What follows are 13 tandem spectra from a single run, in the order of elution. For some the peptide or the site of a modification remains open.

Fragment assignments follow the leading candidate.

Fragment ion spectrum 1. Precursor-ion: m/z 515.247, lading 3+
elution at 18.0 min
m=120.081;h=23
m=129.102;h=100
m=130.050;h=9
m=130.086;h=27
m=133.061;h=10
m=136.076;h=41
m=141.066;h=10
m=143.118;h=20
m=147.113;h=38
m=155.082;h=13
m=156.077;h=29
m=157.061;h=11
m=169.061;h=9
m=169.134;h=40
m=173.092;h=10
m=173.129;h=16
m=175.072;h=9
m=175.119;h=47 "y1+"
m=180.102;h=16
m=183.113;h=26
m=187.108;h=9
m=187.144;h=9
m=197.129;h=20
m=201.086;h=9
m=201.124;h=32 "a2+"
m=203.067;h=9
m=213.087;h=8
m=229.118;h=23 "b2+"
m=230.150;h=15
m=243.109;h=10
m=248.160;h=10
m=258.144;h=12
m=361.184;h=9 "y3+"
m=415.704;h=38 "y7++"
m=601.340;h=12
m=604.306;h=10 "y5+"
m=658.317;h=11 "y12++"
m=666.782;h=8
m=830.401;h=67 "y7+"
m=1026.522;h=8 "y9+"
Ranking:
1. LDSSDPVPEKDADR (prob. 0.85)

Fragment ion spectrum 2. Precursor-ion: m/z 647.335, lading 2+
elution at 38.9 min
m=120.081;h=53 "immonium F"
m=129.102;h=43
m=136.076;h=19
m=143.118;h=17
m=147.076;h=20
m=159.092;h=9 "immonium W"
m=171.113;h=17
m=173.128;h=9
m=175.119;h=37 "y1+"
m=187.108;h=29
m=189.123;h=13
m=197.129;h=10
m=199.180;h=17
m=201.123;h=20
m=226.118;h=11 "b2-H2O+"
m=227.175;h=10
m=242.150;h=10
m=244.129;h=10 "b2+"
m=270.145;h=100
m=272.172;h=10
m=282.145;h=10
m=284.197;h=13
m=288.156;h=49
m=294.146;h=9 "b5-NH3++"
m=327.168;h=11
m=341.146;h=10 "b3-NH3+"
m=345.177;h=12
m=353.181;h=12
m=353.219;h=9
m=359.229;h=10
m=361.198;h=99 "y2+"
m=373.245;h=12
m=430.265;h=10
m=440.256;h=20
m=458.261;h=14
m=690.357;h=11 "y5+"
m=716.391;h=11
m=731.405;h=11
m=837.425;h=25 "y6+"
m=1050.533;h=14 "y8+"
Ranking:
1. KDNVFLTDWR (prob. 0.99)

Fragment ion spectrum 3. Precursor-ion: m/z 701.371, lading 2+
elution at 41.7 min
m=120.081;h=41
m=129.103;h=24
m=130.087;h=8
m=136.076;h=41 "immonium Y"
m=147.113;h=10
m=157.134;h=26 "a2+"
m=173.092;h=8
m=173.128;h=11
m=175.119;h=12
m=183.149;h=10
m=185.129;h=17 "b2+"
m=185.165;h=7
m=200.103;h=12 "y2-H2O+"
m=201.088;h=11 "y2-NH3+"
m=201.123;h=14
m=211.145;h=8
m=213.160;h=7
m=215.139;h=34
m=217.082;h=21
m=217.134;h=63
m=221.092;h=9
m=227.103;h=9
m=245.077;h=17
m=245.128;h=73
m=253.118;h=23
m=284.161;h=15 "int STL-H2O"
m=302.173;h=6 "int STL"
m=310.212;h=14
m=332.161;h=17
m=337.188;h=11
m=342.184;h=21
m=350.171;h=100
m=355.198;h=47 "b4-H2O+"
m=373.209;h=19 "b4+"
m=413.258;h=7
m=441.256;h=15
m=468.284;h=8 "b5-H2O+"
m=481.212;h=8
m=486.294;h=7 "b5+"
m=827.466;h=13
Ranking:
1. LASTLVHLGEYQA (prob. 0.60)

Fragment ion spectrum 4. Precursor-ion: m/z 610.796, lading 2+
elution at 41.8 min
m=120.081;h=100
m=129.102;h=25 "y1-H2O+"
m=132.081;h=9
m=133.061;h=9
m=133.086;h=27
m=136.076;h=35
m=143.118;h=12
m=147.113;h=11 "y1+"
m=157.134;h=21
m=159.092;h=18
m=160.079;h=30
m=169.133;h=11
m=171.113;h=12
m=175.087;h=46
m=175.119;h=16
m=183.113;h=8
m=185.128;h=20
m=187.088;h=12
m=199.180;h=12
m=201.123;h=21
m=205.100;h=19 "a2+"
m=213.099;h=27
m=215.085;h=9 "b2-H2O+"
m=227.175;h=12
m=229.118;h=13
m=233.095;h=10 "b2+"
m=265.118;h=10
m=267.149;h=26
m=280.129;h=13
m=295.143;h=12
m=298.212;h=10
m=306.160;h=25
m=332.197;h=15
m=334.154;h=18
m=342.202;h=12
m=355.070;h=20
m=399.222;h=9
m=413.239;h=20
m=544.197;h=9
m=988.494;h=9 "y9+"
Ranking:
1. MTADDLENALK (prob. 0.60)

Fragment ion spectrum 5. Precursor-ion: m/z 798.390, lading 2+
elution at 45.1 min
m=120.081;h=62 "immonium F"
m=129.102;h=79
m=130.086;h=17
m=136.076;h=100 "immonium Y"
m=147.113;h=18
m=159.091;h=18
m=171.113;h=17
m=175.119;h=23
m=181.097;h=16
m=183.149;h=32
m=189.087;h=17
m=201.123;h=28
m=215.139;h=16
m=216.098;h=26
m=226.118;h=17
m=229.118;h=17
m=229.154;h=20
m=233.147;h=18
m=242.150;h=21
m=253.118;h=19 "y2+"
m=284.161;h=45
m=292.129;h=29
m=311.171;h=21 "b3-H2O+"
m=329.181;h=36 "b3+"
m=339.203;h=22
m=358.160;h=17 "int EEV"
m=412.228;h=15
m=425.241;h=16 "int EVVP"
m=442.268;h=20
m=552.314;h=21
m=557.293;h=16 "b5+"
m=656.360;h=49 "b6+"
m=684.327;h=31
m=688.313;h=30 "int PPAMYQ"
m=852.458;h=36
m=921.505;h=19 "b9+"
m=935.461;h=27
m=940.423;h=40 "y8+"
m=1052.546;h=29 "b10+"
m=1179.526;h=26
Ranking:
1. KAEEVVPPAMYQFS (prob. 0.85)

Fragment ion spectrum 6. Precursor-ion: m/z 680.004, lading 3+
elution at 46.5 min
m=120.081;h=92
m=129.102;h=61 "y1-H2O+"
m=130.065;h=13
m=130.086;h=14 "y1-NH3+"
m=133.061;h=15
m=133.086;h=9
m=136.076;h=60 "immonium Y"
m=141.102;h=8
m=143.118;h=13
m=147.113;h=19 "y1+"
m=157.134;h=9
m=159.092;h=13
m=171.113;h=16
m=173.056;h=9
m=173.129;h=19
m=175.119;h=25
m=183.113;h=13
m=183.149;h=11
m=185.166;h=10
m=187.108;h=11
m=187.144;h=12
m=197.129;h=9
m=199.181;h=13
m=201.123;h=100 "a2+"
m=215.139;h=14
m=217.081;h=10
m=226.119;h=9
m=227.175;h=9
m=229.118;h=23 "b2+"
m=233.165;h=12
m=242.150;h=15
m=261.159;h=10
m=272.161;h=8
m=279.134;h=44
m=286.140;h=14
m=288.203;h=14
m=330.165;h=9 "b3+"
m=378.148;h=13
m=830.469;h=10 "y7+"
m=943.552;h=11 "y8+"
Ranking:
1. DLTDGSYDDILNAEQLKK (prob. 0.90)

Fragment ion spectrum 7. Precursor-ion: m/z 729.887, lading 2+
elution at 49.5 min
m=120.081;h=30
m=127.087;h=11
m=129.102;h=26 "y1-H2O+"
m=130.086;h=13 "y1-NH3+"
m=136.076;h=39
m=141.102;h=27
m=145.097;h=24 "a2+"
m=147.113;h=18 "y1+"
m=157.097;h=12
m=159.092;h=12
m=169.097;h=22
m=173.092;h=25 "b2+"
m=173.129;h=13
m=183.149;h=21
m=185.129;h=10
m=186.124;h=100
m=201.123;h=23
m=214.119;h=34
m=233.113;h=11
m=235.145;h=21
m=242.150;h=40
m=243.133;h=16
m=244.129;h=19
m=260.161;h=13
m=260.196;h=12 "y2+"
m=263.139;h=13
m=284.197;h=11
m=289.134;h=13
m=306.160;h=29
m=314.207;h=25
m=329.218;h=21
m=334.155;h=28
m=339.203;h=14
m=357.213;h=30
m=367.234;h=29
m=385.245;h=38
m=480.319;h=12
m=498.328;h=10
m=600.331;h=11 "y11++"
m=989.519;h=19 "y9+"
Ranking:
1. TASPLDDAVLSELK (prob. 0.85)

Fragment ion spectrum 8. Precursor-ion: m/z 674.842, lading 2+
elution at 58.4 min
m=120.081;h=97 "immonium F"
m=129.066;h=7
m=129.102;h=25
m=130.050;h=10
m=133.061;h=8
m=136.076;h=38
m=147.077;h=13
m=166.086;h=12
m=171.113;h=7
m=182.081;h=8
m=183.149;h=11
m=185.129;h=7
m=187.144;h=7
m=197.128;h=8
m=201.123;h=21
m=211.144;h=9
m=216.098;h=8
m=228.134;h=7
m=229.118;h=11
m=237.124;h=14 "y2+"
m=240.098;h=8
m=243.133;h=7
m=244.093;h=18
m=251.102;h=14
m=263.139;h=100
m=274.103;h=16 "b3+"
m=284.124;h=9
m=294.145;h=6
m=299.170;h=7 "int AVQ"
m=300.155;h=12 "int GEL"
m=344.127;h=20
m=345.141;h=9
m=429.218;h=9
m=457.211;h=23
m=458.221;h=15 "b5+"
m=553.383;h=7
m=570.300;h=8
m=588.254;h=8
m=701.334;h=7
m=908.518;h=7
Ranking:
1. SGELAVQALDQFA (prob. 0.55)

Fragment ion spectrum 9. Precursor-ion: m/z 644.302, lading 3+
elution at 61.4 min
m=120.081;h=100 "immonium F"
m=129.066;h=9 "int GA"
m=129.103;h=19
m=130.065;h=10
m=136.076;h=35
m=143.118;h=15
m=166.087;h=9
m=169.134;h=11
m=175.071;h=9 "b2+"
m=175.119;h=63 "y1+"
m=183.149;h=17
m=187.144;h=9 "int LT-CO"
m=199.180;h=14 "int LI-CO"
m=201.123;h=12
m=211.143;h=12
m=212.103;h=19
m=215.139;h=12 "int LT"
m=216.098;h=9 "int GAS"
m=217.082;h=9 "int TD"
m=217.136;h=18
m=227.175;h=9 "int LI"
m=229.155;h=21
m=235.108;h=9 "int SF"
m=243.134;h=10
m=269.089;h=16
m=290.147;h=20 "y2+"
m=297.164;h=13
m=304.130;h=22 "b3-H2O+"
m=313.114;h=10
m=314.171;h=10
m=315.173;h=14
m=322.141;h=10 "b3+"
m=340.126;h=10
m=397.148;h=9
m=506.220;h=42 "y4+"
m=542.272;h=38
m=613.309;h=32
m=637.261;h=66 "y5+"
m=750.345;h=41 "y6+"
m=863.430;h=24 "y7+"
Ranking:
1. SSFLTDGASAMLIMSEDR (prob. 0.90)

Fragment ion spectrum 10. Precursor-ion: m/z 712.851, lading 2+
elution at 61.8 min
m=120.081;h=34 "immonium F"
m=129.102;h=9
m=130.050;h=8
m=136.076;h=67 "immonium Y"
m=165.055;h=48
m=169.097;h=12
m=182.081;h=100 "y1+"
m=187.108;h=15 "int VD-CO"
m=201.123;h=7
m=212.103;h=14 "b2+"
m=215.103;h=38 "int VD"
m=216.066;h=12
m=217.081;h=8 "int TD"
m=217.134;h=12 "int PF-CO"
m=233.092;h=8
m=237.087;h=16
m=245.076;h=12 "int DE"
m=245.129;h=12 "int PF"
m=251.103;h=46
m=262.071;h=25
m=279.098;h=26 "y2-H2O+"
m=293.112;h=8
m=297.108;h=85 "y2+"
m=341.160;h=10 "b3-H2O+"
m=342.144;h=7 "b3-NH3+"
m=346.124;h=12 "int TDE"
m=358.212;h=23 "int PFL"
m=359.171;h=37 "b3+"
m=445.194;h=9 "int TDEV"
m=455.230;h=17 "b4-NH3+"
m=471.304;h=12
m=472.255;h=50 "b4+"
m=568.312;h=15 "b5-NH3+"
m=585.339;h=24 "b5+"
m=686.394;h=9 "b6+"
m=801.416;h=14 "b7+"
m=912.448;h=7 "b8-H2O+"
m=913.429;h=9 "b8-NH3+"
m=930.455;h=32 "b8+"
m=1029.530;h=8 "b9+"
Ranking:
1. NPFLITDEVVDY (prob. 0.99)

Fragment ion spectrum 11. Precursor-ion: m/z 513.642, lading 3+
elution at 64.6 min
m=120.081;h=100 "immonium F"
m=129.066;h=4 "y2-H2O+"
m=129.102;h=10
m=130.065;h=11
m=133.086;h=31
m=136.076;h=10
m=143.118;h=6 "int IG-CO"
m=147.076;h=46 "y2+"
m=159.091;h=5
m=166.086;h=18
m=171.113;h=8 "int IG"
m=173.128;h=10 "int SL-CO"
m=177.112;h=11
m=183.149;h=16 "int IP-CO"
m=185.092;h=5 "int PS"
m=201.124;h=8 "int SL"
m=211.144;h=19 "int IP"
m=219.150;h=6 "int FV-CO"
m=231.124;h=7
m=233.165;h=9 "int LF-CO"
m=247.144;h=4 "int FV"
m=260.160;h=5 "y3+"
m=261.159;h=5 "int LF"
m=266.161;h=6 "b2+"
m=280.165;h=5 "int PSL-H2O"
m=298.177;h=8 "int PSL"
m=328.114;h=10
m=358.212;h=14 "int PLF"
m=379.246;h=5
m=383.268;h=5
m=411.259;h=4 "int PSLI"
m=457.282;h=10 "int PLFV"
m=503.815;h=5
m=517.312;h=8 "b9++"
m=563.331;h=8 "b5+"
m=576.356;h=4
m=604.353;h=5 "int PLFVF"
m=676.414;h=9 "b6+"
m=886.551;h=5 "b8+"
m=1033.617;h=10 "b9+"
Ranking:
1. KHPSLIPLFVFIGA (prob. 0.99)

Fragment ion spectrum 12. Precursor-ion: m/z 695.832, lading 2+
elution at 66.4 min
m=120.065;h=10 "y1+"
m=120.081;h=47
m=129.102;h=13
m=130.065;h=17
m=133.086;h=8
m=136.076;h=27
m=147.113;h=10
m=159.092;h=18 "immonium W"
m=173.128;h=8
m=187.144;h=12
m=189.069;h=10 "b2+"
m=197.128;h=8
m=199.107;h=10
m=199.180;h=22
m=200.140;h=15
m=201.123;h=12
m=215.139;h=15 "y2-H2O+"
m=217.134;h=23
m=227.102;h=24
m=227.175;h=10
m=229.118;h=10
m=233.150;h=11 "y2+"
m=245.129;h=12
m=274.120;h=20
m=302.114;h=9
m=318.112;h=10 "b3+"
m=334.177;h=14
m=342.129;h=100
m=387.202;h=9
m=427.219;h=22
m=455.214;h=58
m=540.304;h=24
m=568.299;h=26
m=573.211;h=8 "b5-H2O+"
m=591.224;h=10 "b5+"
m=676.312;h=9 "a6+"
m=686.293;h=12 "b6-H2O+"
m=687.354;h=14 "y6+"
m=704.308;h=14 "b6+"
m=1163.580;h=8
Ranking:
1. MGESWIPEDLLT (prob. 0.99)

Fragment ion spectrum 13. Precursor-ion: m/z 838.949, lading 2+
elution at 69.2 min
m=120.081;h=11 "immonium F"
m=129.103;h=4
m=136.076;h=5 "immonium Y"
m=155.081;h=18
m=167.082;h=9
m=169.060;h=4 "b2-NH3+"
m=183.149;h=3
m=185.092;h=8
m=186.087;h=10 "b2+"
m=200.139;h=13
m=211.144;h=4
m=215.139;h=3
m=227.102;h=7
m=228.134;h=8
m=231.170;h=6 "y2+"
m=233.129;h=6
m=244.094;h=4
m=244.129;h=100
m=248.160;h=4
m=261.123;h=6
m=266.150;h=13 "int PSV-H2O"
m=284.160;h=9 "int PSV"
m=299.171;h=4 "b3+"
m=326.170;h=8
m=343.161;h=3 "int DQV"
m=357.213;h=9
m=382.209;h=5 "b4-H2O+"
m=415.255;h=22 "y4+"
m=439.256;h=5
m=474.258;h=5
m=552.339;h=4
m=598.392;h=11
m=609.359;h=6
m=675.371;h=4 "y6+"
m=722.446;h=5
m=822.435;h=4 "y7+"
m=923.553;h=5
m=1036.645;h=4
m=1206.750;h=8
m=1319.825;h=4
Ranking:
1. GQLTIDQVFPYPSVL (prob. 0.90)

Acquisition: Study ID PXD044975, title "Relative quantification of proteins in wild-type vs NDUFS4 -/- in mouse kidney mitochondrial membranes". The sample originates from Mus musculus. The study examines how loss of complex I subunit NDUFS4, in a mouse model of Leigh syndrome, affects complex I structure, assembly and function. This dataset gives label-free relative quantification of proteins in kidney mitochondrial membranes from wild-type and ndufs4 knockout littermates, with repeated injections of one sample per genotype. Sample conditions: material: kidney mitochondrial membranes; genotype: Ndufs4 knockout (-/-); health: Leigh syndrome model; time: age 4-5 weeks. The digest was prepared with trypsin. Instrument and fragmentation method: Q Exactive HF, HCD.